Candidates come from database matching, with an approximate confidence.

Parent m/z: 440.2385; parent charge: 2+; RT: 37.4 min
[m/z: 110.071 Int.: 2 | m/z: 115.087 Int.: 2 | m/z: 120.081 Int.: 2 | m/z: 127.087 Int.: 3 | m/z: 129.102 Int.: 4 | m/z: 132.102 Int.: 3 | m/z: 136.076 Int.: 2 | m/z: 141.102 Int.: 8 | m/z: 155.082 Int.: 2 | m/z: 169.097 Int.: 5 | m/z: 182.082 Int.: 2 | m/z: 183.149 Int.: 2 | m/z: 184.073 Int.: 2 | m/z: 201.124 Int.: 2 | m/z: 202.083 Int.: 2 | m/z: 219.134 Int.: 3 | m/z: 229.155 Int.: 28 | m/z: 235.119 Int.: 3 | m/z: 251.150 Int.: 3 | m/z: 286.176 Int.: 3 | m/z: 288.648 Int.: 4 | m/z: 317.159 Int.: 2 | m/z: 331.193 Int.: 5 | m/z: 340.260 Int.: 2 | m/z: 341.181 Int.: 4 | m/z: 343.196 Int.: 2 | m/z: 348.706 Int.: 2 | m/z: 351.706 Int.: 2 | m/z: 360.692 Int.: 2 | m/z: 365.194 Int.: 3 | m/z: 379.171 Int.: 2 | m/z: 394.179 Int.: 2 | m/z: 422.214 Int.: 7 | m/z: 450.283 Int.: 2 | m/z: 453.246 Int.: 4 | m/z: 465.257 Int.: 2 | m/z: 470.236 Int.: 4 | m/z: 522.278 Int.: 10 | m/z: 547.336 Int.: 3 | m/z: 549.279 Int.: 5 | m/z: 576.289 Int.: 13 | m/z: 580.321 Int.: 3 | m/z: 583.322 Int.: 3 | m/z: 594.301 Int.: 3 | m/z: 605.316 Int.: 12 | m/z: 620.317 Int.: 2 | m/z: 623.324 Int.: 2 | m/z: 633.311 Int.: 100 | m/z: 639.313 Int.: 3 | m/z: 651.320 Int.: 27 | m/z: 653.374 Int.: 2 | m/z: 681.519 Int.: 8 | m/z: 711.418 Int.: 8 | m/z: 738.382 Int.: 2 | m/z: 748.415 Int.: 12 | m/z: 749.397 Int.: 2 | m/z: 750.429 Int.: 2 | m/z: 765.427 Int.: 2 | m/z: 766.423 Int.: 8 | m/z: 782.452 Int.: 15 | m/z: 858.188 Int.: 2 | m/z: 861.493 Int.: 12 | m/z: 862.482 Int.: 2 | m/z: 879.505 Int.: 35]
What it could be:
#1 EPRGPGGPL, almost certain, 99%
Cleavages seen: 6 of 8
Protein match: Neurabin-2 (PPP1R9B, Q96SB3)
Taxon: Homo sapiens
Measured neutral mass: 878.462 Da
Order taken from the database: R3-P5
Interpreted peaks: 127.087 is int. GP-CO; 132.102 is y1; 155.082 is int. GP; 229.155 is y2; 286.176 is y3; 288.648 is b6-H2O^2; 317.159 is b7-H2O^2; 343.196 is y4; 365.194 is b3-H2O; 422.214 is b4-H2O; 465.257 is int. PRGPG; 522.278 is int. PRGPGG; 576.289 is b6-H2O; 594.301 is b6; 623.324 is a7; 633.311 is b7-H2O; 651.320 is b7; 653.374 is y7; 750.429 is y8
Another precursor seems to contribute: PAKLHNSL, 2+, precursor 440.26. Ions: 169.097 is b2; 219.134 is y2; 470.236 is y4; 547.336 is b5; 583.322 is y5; 711.418 is y6; 748.415 is b7; 782.452 is y7

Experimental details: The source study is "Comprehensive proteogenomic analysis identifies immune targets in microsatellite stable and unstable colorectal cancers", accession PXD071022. Organism of origin: Homo sapiens. Sample conditions: material: primary tumor tissue (colon); clinical group: colorectal adenocarcinoma; extract: HLA class I peptides (W6/32 immunoprecipitation). The peptides under study were measured in the absence of a protease digestion step. The instrument in this experiment was Orbitrap Ascend.